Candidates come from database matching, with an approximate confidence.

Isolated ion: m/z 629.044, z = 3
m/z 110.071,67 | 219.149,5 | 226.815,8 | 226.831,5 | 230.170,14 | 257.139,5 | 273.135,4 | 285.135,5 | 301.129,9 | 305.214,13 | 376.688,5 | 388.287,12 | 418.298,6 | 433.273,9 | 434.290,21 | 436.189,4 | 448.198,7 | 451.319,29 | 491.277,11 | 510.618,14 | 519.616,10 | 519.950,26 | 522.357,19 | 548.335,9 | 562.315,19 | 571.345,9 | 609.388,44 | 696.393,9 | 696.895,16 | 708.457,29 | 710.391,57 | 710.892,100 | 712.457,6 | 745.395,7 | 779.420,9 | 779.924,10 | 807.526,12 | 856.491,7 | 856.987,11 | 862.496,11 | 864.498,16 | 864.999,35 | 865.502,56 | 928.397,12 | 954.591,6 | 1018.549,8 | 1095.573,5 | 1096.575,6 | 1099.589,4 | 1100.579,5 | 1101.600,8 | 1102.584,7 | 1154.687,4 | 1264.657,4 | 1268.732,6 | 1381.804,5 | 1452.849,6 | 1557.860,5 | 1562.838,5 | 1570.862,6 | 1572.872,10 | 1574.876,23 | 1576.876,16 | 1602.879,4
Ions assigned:
ion	m/z
tag ion	305.21
b_1	433.27
y_4^2+	434.29
b_7	1018.55
y_7	1154.69
y_8	1268.73
y_9	1381.80
y_10	1452.85
Suggested sequence: (tmtpro)-QALNATDFLK(tmtpro)R (highly likely)
Modified residues: a TMTpro tag on the N-terminus and a TMTpro tag on K10; Chemical formula: C72[13C]14H143N19[15N]4O23; Calculated mass: 1884.1078 Da; Share of listed intensity explained: 8%; Bonds covered: 5 of 10; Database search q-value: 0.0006
Likely interfering peptide: (tmtpro)-GEAFK(tmtpro)DYHFVVSAK(tmtpro) (4+, m/z 628.36): y_1 451.32, b_2 491.28, y_2 522.36, b_3 562.32, y_3 609.39, y_4 708.46, y_5 807.53, y_6 954.59

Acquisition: Protein digestion was performed with trypsin. Source instrument: Orbitrap Fusion Lumos.